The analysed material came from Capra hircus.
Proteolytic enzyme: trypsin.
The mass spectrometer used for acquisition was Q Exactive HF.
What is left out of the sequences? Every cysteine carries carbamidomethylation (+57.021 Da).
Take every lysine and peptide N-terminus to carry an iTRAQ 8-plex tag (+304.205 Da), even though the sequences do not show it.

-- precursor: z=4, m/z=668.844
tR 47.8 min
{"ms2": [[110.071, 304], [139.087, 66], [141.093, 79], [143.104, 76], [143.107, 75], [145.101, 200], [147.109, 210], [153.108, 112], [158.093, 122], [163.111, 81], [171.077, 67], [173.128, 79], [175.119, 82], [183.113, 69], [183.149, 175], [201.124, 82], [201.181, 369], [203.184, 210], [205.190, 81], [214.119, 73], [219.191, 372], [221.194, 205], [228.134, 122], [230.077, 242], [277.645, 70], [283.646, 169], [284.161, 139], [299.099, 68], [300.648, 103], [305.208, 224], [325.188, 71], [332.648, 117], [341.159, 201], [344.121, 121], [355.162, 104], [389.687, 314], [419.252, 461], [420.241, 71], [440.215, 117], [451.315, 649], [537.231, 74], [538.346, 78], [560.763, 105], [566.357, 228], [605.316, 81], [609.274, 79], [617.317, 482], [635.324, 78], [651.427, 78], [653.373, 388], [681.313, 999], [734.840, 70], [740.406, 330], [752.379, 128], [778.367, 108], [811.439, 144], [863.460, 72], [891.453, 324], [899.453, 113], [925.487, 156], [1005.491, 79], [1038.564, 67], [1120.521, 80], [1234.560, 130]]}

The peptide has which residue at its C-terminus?
Lysine, written K.

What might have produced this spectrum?
NM(ox)DPLNDNVTSLLNASSDK - 99%

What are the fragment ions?
- 305.208: cleaved tag
- 325.188: internal-PLN
- 419.252: b1
- 451.315: y1
- 617.317: b3-CH4SO
- 653.373: y3
- 681.313: b3
- 740.406: y4
- 778.367: b4
- 811.439: y5
- 863.460: a5
- 891.453: b5
- 925.487: y6
- 1005.491: b6
- 1038.564: y7
- 1120.521: b7
- 1234.560: b8

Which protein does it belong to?
Myosin-11 (MYH11, A0A452E5B5), residues 595 to 613.

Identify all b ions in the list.
b1, b3, b4, b5, b6, b7 and b8.